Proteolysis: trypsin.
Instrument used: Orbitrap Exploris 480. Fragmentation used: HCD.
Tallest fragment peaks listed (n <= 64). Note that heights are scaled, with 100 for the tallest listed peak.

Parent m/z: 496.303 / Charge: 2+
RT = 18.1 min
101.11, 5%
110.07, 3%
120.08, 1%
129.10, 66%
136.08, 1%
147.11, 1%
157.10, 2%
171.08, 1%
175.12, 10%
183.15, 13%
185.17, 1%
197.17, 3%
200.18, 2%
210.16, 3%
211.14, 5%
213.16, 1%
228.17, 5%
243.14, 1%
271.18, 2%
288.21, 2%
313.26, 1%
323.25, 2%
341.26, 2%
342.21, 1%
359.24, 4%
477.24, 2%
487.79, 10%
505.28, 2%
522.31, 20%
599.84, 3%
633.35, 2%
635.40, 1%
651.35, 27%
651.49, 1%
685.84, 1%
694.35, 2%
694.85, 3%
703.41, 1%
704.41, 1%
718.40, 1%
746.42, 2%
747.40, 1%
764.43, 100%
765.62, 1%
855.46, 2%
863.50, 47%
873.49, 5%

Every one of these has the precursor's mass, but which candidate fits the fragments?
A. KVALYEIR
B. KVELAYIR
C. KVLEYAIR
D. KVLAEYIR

C
b and y ions matched in the spectrum: 6 for A, 8 for B, 10 for C and 8 for D.

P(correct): 0.99
Explained peaks: [(101.11, "a1"), (136.08, "immonium Y"), (175.12, "y1"), (185.17, "int. VL-CO"), (200.18, "a2"), (210.16, "b2-H2O"), (211.14, "b2-NH3"), (213.16, "int. VL"), (228.17, "b2"), (243.14, "int. LE"), (271.18, "y2-NH3"), (288.21, "y2"), (313.26, "a3"), (323.25, "b3-H2O"), (341.26, "b3"), (342.21, "y3-NH3"), (359.24, "y3"), (477.24, "int. LEYA"), (487.79, "p-NH3^2"), (505.28, "y4-NH3"), (522.31, "y4"), (651.35, "y5"), (704.41, "b6"), (746.42, "y6-H2O"), (747.40, "y6-NH3"), (764.43, "y6"), (863.50, "y7")]